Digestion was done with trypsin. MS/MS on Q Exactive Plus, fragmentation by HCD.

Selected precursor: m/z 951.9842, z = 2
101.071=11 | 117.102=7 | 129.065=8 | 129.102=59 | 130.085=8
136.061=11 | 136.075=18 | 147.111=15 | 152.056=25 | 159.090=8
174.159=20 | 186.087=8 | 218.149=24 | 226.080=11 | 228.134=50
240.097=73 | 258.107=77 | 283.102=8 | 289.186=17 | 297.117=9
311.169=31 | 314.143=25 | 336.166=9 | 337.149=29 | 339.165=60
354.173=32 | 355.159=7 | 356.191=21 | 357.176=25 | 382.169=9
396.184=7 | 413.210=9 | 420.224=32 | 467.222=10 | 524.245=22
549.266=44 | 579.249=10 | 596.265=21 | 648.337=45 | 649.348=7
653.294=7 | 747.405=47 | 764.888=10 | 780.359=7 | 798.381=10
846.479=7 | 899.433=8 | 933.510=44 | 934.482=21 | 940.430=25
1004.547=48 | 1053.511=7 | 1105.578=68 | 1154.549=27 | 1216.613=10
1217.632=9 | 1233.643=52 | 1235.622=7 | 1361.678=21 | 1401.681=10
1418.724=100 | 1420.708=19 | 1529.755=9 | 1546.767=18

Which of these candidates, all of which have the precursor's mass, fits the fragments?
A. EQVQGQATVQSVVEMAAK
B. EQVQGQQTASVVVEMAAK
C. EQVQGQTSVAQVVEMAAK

EQVQGQQTASVVVEMAAK, listed as B.

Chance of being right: 0.99
Fragment assignments:
101.071: Imm-Q
129.102: y1-H2O
130.085: y1-NH3
147.111: y1
186.087: int QG
218.149: y2
228.134: int QV
240.097: b2-H2O
258.107: b2
289.186: y3
314.143: int QGQ
339.165: b3-H2O
356.191: int QVQ
357.176: b3
413.210: int QVQG
420.224: y4
467.222: b4-H2O
524.245: b5-H2O
549.266: y5
648.337: y6
653.294: b6-NH3
747.405: y7
764.888: y15-H2O^2
780.359: b7-H2O
798.381: b7
846.479: y8
899.433: b8
933.510: y9
1004.547: y10
1105.578: y11
1216.613: y12-NH3
1233.643: y12
1401.681: y14-NH3
1418.724: y14
1529.755: y15-NH3
1546.767: y15